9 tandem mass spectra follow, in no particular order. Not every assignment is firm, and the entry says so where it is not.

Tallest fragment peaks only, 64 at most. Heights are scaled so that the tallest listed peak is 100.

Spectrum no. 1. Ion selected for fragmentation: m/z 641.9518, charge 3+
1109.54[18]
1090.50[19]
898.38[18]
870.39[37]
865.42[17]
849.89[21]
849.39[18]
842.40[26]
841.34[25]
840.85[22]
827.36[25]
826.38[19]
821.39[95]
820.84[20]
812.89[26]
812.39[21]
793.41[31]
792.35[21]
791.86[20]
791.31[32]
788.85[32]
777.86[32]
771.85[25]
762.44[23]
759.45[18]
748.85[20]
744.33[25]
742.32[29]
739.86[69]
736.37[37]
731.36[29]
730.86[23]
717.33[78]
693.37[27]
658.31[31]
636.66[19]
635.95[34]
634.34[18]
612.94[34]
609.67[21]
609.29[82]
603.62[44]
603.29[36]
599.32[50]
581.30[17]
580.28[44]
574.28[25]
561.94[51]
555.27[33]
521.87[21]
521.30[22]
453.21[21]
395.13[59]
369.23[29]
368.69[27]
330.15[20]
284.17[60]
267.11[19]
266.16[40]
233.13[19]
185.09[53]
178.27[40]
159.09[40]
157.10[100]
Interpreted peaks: nothing assigned
Candidate sequences: no confident match

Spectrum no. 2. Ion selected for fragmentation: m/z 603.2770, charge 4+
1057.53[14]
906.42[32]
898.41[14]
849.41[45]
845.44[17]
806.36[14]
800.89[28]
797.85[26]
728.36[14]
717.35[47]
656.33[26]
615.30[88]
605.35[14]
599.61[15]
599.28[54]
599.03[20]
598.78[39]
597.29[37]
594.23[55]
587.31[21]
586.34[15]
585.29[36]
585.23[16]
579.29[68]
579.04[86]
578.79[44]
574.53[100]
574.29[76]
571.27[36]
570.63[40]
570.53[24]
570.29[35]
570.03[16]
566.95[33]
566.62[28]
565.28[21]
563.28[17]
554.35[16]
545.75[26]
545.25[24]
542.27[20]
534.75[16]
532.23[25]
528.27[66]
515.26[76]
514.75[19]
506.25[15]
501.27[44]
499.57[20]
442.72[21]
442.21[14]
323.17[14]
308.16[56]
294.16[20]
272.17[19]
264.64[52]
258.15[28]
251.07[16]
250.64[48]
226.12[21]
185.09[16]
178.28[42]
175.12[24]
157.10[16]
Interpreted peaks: nothing assigned
Candidate sequences: not identified

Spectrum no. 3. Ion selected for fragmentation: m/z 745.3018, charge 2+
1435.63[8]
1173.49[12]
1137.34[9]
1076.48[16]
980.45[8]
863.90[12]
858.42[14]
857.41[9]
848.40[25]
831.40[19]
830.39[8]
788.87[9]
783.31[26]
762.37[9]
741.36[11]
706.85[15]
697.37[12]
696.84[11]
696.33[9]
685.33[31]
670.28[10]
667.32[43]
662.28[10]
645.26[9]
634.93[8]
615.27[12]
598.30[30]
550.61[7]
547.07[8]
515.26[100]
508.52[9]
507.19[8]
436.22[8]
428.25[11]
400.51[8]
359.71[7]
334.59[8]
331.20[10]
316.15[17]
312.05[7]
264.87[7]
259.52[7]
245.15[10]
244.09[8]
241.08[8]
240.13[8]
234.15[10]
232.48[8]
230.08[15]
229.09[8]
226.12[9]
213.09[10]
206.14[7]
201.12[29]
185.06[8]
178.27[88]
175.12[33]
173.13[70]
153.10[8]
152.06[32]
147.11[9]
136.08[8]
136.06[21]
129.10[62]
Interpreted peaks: 175.12 [y1 +R]; 515.26 [y4 +PNE]; 783.31 [y6 +ST[Phospho]]; 201.12 [b2 +SL]; 316.15 [b3 +D]; 598.30 [y5-98]; 685.33 [y6-98]; 848.40 [y7-98]; 1076.48 [y9-98]; 173.13 [a2]; 507.19 [internal-DNNY]; 136.08 [immonium Y]
Candidate sequences:
1. SLDNNYST[Phospho]PNER (fairly high)
2. SLDNNYS[Phospho]TPNER (very low)
The site of the modification is ambiguous.

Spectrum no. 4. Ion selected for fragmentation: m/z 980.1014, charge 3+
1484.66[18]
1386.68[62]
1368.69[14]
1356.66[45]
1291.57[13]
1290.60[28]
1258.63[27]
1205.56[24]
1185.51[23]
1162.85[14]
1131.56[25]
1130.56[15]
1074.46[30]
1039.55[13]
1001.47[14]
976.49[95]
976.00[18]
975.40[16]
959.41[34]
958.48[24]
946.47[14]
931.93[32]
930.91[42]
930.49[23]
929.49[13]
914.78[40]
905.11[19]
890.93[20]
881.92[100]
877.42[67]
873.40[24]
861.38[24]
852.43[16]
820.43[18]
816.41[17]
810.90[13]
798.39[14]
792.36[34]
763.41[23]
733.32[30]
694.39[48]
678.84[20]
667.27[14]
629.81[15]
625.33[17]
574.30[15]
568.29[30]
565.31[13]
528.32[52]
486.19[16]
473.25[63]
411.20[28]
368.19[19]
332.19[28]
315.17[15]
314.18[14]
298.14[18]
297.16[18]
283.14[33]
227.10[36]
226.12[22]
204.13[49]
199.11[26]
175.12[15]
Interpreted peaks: 204.13 [y2 +GK]; 332.19 [y3 +Q]; 528.32 [y5 +PV]; 792.36 [y7 +PS[Phospho]]; 975.40 [b9]; 1074.46 [b10 +V]; 1484.66 [b14]; 890.93 [b17^2+ +PQA]; 314.18 [y3-18]; 315.17 [y3-17]; 694.39 [y7-98]; 861.38 [y8-98]; 1131.56 [y11-98]; 1356.66 [y13-98]; 678.84 [y13-98^2+]; 568.29 [b6-98]; 877.42 [b9-98]; 976.49 [b10-98]; 1130.56 [b12-98]; 1258.63 [b13-98]; 629.81 [b13-98^2+]; 1386.68 [b14-98]; 881.92 [b17-18^2+]; 1205.56 [b23-98^2+]; 226.12 [internal-QP]; 283.14 [internal-PGQ]; 297.16 [internal-PQA]; 368.19 [internal-PQAA]; 411.20 [internal-PGQQ]
Candidate sequences:
1. SS[Phospho]PSARPPDVPGQQPQAAKS[Phospho]PS[Phospho]PVQGK (low)
2. S[Phospho]SPSARPPDVPGQQPQAAKS[Phospho]PS[Phospho]PVQGK (very low)
3. SSPS[Phospho]ARPPDVPGQQPQAAKS[Phospho]PS[Phospho]PVQGK (very low)
The site of the modification is ambiguous.

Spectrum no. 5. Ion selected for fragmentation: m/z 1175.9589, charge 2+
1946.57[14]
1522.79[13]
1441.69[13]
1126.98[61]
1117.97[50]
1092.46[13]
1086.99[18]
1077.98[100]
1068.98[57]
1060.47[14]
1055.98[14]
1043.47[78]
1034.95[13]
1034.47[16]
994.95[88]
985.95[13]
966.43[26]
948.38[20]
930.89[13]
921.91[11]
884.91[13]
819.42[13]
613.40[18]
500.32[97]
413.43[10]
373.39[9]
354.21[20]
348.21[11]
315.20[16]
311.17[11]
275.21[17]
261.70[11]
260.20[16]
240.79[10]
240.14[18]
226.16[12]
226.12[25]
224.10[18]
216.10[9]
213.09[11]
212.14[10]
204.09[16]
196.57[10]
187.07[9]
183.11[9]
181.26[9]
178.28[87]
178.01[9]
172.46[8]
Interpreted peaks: nothing assigned
Candidate sequences: not identified

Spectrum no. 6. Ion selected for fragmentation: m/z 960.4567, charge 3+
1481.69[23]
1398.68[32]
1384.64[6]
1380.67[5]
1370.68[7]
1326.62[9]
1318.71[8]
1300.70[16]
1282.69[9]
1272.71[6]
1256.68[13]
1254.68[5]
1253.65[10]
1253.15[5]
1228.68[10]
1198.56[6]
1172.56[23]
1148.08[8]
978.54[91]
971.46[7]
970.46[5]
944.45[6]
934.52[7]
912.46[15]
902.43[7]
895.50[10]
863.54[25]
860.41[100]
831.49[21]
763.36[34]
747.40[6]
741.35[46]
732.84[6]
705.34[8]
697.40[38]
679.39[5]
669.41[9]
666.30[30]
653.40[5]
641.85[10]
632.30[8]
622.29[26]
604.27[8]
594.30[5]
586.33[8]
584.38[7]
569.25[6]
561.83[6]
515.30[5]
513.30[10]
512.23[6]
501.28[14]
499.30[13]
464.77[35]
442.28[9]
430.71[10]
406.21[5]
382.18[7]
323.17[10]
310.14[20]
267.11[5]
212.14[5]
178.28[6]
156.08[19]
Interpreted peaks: 156.08 [y1 +H]; 512.23 [y4 +PMQ]; 569.25 [y5 +G]; 666.30 [y6 +P]; 763.36 [y7 +P]; 382.18 [y7^2+]; 860.41 [y8 +P]; 430.71 [y8^2+]; 1172.56 [y11 +PSQ]; 1384.64 [y13 +PD]; 1481.69 [y14 +P]; 741.35 [y14^2+]; 902.43 [y17^2+ +PPQ]; 1326.62 [y25^2+]; 442.28 [b4]; 499.30 [b5 +G]; 697.40 [b7 +PT]; 895.50 [b9 +PT]; 1398.68 [b13]; 267.11 [y2-17]; 732.84 [y14-17^2+]; 679.39 [b7-18]; 978.54 [b10-98]; 1300.70 [b13-98]; 1380.67 [b13-18]; 669.41 [a7]; 1370.68 [a13]; 310.14 [internal-PPD]; 323.17 [internal-PPQ]; 622.29 [internal-PPDPSQ]; 632.30 [internal-PPQPPD]
Candidate sequences:
1. RATLGPTPTT[Phospho]PPQPPDPSQPPPGPMQH (fairly high)

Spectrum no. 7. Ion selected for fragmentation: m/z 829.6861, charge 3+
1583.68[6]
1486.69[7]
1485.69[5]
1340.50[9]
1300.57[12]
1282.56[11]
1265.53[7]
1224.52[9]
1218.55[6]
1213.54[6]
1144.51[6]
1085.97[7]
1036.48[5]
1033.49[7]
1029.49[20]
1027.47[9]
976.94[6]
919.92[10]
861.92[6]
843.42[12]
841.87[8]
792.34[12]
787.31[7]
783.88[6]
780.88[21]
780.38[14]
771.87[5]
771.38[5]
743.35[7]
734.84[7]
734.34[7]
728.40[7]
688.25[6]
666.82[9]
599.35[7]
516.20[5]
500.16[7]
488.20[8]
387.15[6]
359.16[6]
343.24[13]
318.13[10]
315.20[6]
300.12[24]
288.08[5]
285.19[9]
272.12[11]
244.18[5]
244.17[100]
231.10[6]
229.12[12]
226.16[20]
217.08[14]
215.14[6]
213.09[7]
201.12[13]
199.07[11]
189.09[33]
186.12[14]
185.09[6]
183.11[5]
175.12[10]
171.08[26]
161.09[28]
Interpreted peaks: 244.17 [y2 +PK]; 343.24 [y3 +V]; 599.35 [y5 +QQ]; 728.40 [y6 +E]; 843.42 [y7 +D]; 1029.49 [y9 +GE]; 1144.51 [y10 +D]; 1583.68 [y14]; 792.34 [y14^2+]; 841.87 [y15^2+ +V]; 919.92 [y17^2+ +GV]; 189.09 [b2 +TS]; 318.13 [b3 +E]; 226.16 [y2-18]; 1213.54 [y11-98]; 1300.57 [y12-98]; 1485.69 [y14-98]; 743.35 [y14-98^2+]; 1036.48 [y20-98^2+]; 171.08 [b2-18]; 300.12 [b3-18]; 516.20 [b5-18]; 688.25 [b7-18]; 787.31 [b8-18]; 161.09 [a2]; 186.12 [internal-GK]; 199.07 [internal-SE-18]; 213.09 [internal-ET-18]; 217.08 [internal-SE]; 231.10 [internal-ET]; 272.12 [internal-DGV]; 285.19 [internal-VGK]; 288.08 [internal-DDG]; 387.15 [internal-DDGV]; 1486.69 [y14-98 isotope]
Candidate sequences:
1. TSETDDGVVGKSS[Phospho]DGEDEQQVPK (medium)
2. TSETDDGVVGKS[Phospho]SDGEDEQQVPK (very low)
The site of the modification is ambiguous.

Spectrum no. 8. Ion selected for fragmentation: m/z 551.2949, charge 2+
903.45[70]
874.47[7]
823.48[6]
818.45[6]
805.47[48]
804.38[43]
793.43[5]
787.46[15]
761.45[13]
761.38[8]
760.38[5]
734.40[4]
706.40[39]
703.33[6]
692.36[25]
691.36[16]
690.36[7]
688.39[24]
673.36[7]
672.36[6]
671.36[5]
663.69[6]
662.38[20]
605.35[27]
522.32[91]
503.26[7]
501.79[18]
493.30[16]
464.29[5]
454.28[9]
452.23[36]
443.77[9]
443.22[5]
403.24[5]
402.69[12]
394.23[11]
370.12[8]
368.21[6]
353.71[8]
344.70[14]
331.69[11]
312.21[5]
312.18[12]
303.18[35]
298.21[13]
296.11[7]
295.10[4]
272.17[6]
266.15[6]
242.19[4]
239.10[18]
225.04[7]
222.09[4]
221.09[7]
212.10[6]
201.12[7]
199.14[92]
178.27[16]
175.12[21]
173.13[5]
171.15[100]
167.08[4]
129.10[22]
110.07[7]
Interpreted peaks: 175.12 [y1 +R]; 312.18 [y2 +H]; 522.32 [y4 +PL]; 703.33 [y5 +T[Phospho]]; 804.38 [y6 +T]; 402.69 [y6^2+]; 903.45 [y7 +V]; 452.23 [y7^2+]; 199.14 [b2 +VV]; 298.21 [b3 +V]; 605.35 [y5-98]; 303.18 [y5-98^2+]; 706.40 [y6-98]; 353.71 [y6-98^2+]; 805.47 [y7-98]; 403.24 [y7-98^2+]; 443.22 [y7-18^2+]; 171.15 [a2]; 173.13 [internal-VT-28]; 201.12 [internal-VT]; 110.07 [immonium H]
Candidate sequences:
1. VVVTT[Phospho]PLHR (high)

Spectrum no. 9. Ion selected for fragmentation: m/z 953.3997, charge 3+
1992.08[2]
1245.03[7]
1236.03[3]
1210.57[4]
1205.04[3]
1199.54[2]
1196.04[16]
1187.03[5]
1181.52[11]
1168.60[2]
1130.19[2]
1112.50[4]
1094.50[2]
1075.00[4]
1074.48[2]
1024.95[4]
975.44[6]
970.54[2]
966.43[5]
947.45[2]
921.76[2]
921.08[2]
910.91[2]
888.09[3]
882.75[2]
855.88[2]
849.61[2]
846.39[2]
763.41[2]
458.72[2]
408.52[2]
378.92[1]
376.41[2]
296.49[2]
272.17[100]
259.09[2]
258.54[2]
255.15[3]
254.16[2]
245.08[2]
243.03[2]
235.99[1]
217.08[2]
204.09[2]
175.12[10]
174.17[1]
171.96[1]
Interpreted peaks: nothing assigned
Candidate sequences: none found

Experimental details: Organisms in this study: Saccharomyces cerevisiae and Homo sapiens. Cells lysed in guanidine HCl, reduced, alkylated with chloroacetamide, trypsin digested, C18 desalted, Fe(III)-IMAC phosphopeptide enrichment; EASY-nLC 1200 C18 nanoLC, Orbitrap Fusion Lumos DDA with HCD and Orbitrap MS2. Source instrument: Orbitrap Fusion Lumos.